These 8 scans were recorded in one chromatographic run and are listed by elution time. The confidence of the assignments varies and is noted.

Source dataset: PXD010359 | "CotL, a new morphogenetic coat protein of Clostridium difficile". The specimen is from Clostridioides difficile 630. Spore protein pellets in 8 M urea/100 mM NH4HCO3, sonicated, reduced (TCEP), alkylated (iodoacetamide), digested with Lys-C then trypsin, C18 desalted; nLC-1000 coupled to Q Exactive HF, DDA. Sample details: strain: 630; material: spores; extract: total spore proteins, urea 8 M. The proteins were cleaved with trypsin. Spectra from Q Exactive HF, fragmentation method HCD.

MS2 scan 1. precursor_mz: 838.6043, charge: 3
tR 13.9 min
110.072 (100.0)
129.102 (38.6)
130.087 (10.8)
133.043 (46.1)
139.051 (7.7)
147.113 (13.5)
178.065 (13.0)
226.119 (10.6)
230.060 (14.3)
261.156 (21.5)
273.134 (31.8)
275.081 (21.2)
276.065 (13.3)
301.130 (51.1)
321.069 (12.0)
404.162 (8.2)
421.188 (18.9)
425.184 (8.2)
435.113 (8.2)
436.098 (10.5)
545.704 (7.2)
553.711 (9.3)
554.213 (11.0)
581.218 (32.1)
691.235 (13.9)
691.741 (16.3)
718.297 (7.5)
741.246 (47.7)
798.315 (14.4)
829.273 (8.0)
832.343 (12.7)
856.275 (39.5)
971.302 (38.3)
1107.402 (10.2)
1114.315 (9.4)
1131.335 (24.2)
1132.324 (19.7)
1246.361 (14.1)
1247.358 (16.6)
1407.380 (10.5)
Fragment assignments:
y1 +K	147.113
y2 +N	261.156
y3 +C[+57.0215]	421.188
y4 +C[+57.0215]	581.218
y5 +C[+57.0215]	741.246
y6 +D	856.275
y7 +D	971.302
y8 +C[+57.0215]	1131.335
y9 +D	1246.361
b2 +HY	301.130
b5 +KEC[+57.0215]	718.297
b6 +N	832.343
b8++ +C[+57.0215]N	553.711
b10++ +C[+57.0215]D	691.235
y1-H2O	129.102
y1-NH3	130.087
y3-NH3	404.162
y8-NH3	1114.315
a2	273.134
int C[+57.0215]N	275.081
int C[+57.0215]D	276.065
int C[+57.0215]C[+57.0215]	321.069
int C[+57.0215]NC[+57.0215]	435.113
int C[+57.0215]DC[+57.0215]	436.098
imm H	110.072
imm C(cam)	133.043
b8++ iso1	554.213
b10++ iso1	691.741
y9 iso1	1247.358
Peptide candidates:
#1 HYKEC[+57.0215]NC[+57.0215]NC[+57.0215]DC[+57.0215]DDC[+57.0215]C[+57.0215]C[+57.0215]NK picked at isotope +2	95%
Monoisotopic mass: 2510.7895 Da | Taxon: Clostridioides difficile | Measured neutral mass: 2512.791 Da (M+2 peak)

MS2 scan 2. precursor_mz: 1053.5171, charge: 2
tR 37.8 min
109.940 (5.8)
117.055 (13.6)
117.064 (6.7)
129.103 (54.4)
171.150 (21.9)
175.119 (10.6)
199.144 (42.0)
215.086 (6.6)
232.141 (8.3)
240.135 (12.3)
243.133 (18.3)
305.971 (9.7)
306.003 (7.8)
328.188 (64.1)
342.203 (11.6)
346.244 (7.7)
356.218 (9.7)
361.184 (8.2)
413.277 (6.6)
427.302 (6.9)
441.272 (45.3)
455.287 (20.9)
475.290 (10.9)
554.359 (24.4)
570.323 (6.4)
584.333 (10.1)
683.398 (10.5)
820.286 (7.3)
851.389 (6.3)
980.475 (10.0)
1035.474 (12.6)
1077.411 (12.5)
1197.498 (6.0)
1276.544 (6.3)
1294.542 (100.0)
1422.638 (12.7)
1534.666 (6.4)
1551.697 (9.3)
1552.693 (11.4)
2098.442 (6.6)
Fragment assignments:
y3 +KAK	346.244
y4 +E	475.290
y7 +C[+57.0215]TD	851.389
y10 +AC[+57.0215]D	1197.498
y11 +P	1294.542
y12 +K	1422.638
y13 +E	1551.697
b2 +VV	199.144
b3 +E	328.188
b4 +L	441.272
b5 +L	554.359
b6 +E	683.398
y1-H2O	129.103
y11-H2O	1276.544
y13-NH3	1534.666
a2	171.150
a4	413.277
int EL	243.133
int VEL	342.203
int ELL	356.218
int VELL	455.287
y13 iso1	1552.693
Peptide candidates:
#1 VVELLEKPAC[+57.0215]DC[+57.0215]TDEKAK picked at isotope +1	99%
Monoisotopic mass: 2104.0180 Da | Taxon: Clostridioides difficile | Measured neutral mass: 2105.020 Da (M+1 peak)

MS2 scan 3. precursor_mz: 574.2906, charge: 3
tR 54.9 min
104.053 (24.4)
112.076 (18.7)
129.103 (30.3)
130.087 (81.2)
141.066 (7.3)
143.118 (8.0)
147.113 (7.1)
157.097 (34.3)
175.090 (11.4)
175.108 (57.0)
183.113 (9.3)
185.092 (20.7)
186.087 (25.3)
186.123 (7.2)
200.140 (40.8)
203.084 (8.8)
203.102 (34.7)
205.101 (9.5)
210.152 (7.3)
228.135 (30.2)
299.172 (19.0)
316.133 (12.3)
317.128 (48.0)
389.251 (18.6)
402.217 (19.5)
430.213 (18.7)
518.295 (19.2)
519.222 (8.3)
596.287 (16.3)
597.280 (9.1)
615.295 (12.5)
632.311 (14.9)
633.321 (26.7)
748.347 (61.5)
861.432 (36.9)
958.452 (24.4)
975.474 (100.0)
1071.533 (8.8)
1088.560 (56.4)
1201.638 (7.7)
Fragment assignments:
y1 +K	147.113
y4 +GGK	389.251
y5 +E	518.295
y6 +D	633.321
y7 +D	748.347
y8 +I	861.432
y9 +N	975.474
y10 +I	1088.560
y11 +I	1201.638
b2 +TT	203.102
b5 +MAN	519.222
b6 +I	632.311
y1-H2O	129.103
y1-NH3	130.087
y9-NH3	958.452
y10-NH3	1071.533
b2-H2O	185.092
b3-H2O	316.133
a2	175.108
int MA-CO	175.090
int AN	186.087
int GK	186.123
int NI-CO	200.140
int MA	203.084
int NI	228.135
int ANI	299.172
int MAN	317.128
int MANI	430.213
imm M	104.053
Peptide candidates:
#1 TTMANIINIDDEGGKK picked at isotope +1	99%
Monoisotopic mass: 1718.8509 Da | Taxon: Clostridioides difficile | Measured neutral mass: 1719.850 Da (M+1 peak)

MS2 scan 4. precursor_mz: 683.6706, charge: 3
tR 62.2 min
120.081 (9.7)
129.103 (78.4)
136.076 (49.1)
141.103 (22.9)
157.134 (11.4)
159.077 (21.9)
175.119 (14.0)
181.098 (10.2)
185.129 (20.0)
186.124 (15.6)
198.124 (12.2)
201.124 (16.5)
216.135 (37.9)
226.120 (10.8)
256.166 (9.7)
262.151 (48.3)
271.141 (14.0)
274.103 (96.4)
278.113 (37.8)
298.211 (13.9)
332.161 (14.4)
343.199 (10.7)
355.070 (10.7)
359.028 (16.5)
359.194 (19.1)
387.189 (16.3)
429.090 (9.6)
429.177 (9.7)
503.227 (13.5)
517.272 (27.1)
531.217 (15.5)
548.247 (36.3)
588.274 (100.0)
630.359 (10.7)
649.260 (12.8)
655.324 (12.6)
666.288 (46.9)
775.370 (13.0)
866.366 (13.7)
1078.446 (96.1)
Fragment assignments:
y1 +R	175.119
y2 +S	262.151
y5 +PND	588.274
y7 +YD	866.366
y9 +PD	1078.446
b2 +TG	159.077
b3 +D	274.103
b4 +I	387.189
y9-NH3++	531.217
a4	359.194
int LA-CO	157.134
int LA	185.129
int SK-H2O	198.124
int SK	216.135
int ALA	256.166
int ILA	298.211
int ALAS	343.199
imm Y	136.076
Peptide candidates:
#1 TGDILALASKPDYDPNDSR picked at isotope +1	90%
Monoisotopic mass: 2046.9858 Da | Taxon: Clostridioides difficile | Measured neutral mass: 2047.990 Da (M+1 peak)

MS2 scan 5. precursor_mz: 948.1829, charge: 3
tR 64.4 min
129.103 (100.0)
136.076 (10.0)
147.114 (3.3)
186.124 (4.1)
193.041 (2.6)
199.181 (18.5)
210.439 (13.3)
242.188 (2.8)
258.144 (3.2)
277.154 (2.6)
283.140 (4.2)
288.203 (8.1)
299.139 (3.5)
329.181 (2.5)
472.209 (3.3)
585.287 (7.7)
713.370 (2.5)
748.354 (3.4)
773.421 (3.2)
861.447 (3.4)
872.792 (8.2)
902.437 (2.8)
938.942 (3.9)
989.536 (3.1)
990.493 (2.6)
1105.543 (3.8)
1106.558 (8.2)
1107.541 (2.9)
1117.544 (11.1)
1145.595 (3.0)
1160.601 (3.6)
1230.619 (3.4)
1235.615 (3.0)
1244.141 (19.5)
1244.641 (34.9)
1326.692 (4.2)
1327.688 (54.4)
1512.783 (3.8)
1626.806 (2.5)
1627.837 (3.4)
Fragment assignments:
y2 +LR	288.203
y6	773.421
y9 +SQE	1117.544
y10 +I	1230.619
y11 +P	1327.688
y13 +GK	1512.783
y14 +N[+0.9840]	1627.837
y20++	1145.595
y22++ +PT	1244.641
y23+++ +K	872.792
y22-H2O++	1235.615
a2	199.181
int GK	186.124
int IK	242.188
int IY	277.154
int ISQ	329.181
int PTSGEI	585.287
imm Y	136.076
Peptide candidates:
#1 LIKPTSGEIYIN[+0.9840]GKPISQENEIELR	50%
#2 LIKPTSGEIYINGKPISQENEIELR picked at isotope +1	35%
A deamidated peptide is hard to tell from a heavier isotope of the unmodified one.
Taxon: Clostridioides difficile | Measured neutral mass: 2841.527 Da

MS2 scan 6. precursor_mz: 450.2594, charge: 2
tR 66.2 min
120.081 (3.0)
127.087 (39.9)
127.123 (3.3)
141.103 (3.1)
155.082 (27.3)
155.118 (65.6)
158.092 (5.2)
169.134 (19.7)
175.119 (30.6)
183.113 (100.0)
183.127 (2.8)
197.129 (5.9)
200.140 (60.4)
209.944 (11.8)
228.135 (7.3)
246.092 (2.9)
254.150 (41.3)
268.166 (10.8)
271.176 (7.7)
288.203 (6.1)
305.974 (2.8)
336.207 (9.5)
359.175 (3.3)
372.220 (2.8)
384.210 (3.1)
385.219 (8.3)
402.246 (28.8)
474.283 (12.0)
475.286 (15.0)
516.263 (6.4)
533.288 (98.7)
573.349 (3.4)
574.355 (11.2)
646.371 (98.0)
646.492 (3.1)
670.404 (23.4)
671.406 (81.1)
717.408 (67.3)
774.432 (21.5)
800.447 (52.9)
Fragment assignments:
y1 +R	175.119
y2 +I	288.203
y3 +N	402.246
y4 +M	533.288
y5 +L	646.371
y6 +A	717.408
y7 +G	774.432
b2 +[+26.0157]-VG	183.113
b3 +A	254.150
y1-NH3	158.092
y2-NH3	271.176
y3-NH3	385.219
y4-NH3	516.263
a2	155.118
int NI-CO	200.140
int NI	228.135
int MN	246.092
int LMN	359.175
Peptide candidates:
#1 [+26.0157]-VGALMNIR	85%
Monoisotopic mass: 898.5059 Da | Error: -1.8 ppm | Taxon: Clostridioides difficile | Measured neutral mass: 898.504 Da

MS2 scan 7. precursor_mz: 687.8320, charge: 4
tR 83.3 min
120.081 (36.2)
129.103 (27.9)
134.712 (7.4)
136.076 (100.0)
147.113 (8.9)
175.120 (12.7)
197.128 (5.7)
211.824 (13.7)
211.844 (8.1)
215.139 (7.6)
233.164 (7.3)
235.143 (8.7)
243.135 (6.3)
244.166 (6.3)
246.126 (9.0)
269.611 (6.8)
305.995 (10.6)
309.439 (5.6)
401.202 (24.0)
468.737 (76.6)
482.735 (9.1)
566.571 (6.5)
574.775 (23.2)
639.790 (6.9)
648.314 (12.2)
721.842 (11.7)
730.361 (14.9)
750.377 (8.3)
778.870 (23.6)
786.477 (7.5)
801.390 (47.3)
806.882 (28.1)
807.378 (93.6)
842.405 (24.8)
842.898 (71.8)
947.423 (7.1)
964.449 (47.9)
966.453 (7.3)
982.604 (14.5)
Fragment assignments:
y1 +R	175.120
y8++	468.737
y10++ +PN[+0.9840]	574.775
y11++ +F	648.314
y12++ +F	721.842
y14++ +GG	778.870
y15++ +G	807.378
y16++ +A	842.898
b6	730.361
b7 +A	801.390
b7++	401.202
b8 +Y	964.449
b8++	482.735
y11-NH3++	639.790
b8-NH3	947.423
a2	246.126
imm F	120.081
imm Y	136.076
Peptide candidates:
#1 C[+57.0215]LDKNVAYVAGGGFFPN[+0.9840]GGRENTFR picked at isotope +1	90%
Monoisotopic mass: 2746.2922 Da | Taxon: Clostridioides difficile | Measured neutral mass: 2747.299 Da (M+1 peak)

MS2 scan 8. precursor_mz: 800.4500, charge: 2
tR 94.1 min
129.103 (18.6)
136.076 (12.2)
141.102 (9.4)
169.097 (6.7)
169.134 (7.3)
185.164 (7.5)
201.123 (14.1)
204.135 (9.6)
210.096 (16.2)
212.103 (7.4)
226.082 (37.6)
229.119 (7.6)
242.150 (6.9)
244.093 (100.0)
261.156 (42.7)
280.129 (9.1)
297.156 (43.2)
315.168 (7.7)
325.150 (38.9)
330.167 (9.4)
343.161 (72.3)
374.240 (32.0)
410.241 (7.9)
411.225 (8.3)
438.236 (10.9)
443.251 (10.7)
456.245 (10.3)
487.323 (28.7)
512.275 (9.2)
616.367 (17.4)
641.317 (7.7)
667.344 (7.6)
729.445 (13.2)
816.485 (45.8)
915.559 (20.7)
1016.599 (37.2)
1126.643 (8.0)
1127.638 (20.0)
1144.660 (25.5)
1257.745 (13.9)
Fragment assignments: none made
Peptide candidates: not identified
Measured neutral mass: 1598.885 Da